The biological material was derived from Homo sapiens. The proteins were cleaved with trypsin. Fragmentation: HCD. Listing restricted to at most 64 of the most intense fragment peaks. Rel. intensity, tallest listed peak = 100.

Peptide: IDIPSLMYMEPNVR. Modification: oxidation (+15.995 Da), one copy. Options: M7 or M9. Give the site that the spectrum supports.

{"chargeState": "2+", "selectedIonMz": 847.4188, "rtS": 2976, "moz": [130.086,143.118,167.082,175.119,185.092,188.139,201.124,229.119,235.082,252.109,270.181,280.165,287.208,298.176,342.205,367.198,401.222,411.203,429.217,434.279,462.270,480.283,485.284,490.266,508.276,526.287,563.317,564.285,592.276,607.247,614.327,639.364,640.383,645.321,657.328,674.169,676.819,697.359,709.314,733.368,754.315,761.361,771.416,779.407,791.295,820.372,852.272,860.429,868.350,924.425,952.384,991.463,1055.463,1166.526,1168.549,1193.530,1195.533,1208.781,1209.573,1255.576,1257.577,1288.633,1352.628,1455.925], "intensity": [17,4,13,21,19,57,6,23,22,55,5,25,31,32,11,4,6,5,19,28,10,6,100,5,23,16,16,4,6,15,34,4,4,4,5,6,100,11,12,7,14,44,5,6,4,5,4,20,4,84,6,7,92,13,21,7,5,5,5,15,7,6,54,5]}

The site is M9, and the peptide is written IDIPSLMYM(+15.99)EPNVR. What is seen for y6 at 761.361 and y7 at 924.425 fits M9 and does not fit M7.

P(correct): 99%
Peaks accounted for: 167.082 int PS-H2O, 175.119 y1, 185.092 int PS, 201.124 a2, 229.119 b2, 280.165 int IPS-H2O, 298.176 int IPS, 342.205 b3, 429.217 int PSLM, 485.284 y4, 508.276 b5-H2O, 526.287 b5, 592.276 int PSLMY, 614.327 y5, 639.364 b6, 676.819 y11++, 697.359 y6-CH4SO, 733.368 y12++, 761.361 y6, 860.429 y7-CH4SO, 924.425 y7, 991.463 y8-CH4SO, 1055.463 y8, 1168.549 y9, 1255.576 y10, 1288.633 y11-CH4SO, 1352.628 y11